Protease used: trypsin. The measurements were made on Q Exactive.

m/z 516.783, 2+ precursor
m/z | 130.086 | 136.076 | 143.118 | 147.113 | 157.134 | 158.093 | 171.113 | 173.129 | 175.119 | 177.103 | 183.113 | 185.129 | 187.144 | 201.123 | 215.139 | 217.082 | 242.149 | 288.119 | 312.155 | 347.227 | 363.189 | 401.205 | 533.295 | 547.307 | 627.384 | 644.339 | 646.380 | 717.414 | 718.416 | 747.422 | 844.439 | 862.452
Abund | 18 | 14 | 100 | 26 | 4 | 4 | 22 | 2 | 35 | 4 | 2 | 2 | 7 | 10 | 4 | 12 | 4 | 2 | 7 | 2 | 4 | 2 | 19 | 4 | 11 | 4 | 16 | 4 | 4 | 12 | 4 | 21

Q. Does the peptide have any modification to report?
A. No.

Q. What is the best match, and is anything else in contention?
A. IGDTELGSLK
Posterior probability: 0.98
Close rivals: none

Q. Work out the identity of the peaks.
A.
143.118,a2
147.113,y1
171.113,b2
862.452,y8
130.086,y1-NH3
646.380,y6
747.422,y7
217.082,internal DT
201.123,internal SL
844.439,y8-H2O
183.113,internal SL-H2O
347.227,y3
173.129,internal SL-CO
401.205,internal TELG

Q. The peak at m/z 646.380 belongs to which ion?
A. Ion: y6. m/z: 646.380. Corresponds to the last 6 residues (ELGSLK), charge 1+.

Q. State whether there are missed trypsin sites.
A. No missed sites.

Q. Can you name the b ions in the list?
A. b2.